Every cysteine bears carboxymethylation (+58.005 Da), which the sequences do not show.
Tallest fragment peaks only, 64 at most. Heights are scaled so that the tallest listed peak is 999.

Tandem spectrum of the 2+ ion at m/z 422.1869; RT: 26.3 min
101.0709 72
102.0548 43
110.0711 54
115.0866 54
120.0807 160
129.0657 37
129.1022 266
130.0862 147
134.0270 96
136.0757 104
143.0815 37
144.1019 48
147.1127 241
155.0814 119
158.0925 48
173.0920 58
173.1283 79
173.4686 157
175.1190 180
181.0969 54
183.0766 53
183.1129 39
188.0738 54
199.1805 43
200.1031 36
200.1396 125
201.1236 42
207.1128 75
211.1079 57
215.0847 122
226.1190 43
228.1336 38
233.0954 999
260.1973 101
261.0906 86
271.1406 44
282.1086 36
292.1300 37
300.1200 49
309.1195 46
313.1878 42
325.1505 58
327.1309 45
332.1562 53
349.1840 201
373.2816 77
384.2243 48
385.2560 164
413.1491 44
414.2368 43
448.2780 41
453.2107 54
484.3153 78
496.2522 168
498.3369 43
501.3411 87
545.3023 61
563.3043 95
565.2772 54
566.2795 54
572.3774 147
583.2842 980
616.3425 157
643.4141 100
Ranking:
* CVSFSSR [0.90]
* MESSSFR [0.10]
More than one peptide fits the precursor and some of the fragments.
PTMs: only the fixed ones
Molecular formula: C34H54N10O13S
Error: -0.0 ppm
Explained intensity: 43%
Bond coverage: 4 of 6
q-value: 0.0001
Residues whose order the peaks leave open: C1-V2
Peak assignments (best match):
ion	m/z
imm F	120.0807
a1	134.0270
y1-NH3	158.0925
y1	175.1190
a2	233.0954
b2	261.0906
y3-NH3	332.1562
y3	349.1840
y4	496.2522
y5-H2O	565.2772
y5	583.2842
Probably mixed in: EAAAQLIK (2+), giving y1 147.1127, y2 260.1973, y3 373.2816, y4 501.3411, y5 572.3774, y6 643.4141

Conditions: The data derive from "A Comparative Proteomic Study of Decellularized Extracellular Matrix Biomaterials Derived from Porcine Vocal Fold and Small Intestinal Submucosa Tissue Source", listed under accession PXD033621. The specimen is from Sus scrofa. Recorded for this sample: material: vocal fold; treatment: decellularized. Proteins were proteolysed with trypsin. Spectra from Orbitrap Fusion.